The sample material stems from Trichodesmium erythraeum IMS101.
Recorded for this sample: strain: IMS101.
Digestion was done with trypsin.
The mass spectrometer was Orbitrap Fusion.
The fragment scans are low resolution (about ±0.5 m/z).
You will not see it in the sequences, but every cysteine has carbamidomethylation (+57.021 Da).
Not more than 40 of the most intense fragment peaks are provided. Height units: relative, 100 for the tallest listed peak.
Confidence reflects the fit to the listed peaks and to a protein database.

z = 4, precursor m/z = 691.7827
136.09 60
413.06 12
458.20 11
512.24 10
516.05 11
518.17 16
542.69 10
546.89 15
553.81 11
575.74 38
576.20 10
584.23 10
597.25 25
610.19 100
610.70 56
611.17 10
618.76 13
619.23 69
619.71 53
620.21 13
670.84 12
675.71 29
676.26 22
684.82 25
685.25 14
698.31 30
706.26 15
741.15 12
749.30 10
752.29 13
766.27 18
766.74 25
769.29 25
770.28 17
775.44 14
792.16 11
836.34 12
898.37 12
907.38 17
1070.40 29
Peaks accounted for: 610.19 b_12-H2O(2+), 619.23 b_12(2+), 136.09 immonium Y, 575.74 b_11(2+), 698.31 y_6, 1070.40 y_10, 597.25 y_5, 684.82 b_13(2+), 766.74 b_14(2+), 769.29 y_7, 676.26 b_13-NH3(2+) or b_13-H2O(2+), 907.38 b_9, 518.17 b_10(2+), 752.29 y_7-NH3, 836.34 b_8, 898.37 y_8, 458.20 b_4, 749.30 b_7, 584.23 a_6
Assignment: RGDEPGHSAQDSMYYGDEATGDYDK (confidence 0.99)
Cleavages seen: 14 of 24
From protein: Peptidase S8 and S53, subtilisin, kexin, sedolisin (Tery_0117, Q11A60)
Protein positions: 903-927
Organism: Trichodesmium erythraeum
Precursor neutral mass: 2763.102 Da